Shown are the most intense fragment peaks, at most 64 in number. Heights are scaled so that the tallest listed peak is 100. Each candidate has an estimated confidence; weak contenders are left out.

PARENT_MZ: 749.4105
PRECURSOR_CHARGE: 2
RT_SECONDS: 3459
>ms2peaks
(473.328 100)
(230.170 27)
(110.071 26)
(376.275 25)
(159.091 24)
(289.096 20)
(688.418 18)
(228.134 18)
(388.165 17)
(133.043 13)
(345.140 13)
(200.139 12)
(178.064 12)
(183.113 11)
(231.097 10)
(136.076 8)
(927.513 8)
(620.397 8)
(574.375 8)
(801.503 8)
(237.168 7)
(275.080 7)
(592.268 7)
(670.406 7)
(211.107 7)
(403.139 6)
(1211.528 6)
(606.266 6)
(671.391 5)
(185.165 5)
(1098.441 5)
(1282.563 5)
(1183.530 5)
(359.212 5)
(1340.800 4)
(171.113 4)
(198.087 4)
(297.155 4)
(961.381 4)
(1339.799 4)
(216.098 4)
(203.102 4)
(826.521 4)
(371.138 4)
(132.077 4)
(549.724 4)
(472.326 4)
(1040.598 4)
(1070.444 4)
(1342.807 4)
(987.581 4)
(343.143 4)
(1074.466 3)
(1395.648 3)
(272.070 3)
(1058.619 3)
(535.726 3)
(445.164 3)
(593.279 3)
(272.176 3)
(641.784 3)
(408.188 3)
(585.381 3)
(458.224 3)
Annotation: [(136.076, "imm. Y"), (203.102, "a2"), (230.170, "cleaved tag"), (231.097, "b2"), (345.140, "b3"), (376.275, "y1"), (458.224, "b4"), (473.328, "y2"), (620.397, "y3"), (927.513, "y6"), (1040.598, "y7")]
Putative IDs: {"TENLLGSYFPK[+229.1629]": 0.99}
Mods: a TMT 6/10/11-plex tag on K11
Molecular formula: C67[13C]4H109N14[15N]O20
Precursor mass error: -0.9 ppm
Matched intensity: 36%
Cleavages seen: 7 of 10
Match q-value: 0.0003
Protein: Proteasome activator complex subunit 1 (Psme1, P97371)
Residues: 25-35
Species: Mus musculus
Residues the ladder does not order: T1-E2, G6-Y8

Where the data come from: Organism(s): Mus musculus. Recorded for this sample: strain: C57BL/6N; sex: male and female mixed in TMT set. The digest was prepared with trypsin. Acquisition: HCD on Orbitrap Exploris 240.